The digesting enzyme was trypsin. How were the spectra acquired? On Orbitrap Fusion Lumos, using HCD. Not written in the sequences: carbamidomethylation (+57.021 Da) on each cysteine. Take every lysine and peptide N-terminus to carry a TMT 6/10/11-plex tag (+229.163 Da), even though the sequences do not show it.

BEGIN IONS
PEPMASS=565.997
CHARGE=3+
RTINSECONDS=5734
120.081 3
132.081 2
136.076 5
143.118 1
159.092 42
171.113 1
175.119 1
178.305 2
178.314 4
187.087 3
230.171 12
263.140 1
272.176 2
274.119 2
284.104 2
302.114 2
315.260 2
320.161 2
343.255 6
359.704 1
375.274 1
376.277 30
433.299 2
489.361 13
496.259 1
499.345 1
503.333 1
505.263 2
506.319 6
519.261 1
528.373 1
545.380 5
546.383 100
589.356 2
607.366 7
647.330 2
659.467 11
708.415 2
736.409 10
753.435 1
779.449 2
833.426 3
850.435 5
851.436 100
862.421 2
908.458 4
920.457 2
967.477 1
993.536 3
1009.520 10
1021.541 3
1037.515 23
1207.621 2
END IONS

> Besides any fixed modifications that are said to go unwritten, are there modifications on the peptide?
Negative.

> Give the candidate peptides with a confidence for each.
LYTEDWIGLK
Confidence: 0.99
Not ruled out: nothing close

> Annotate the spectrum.
| m/z | ion |
|---|---|
| 136.08 | imm(Y) |
| 143.12 | int. IG-CO |
| 159.09 | imm(W) |
| 171.11 | int. IG |
| 230.17 | intact tag |
| 274.12 | int. DW-CO |
| 302.11 | int. DW |
| 315.26 | a1 |
| 343.26 | b1 |
| 376.28 | y1 |
| 489.36 | y2 |
| 506.32 | b2 |
| 528.37 | y3-H2O |
| 546.38 | y3 |
| 589.36 | b3-H2O |
| 607.37 | b3 |
| 659.47 | y4 |
| 708.42 | a4 |
| 736.41 | b4 |
| 833.43 | b5-H2O |
| 851.44 | b5 |
| 1009.52 | a6 |
| 1037.52 | b6 |
| 1207.62 | b8 |

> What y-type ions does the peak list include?
y1, y2, y3 and y4.

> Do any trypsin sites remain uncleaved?
Count: 0.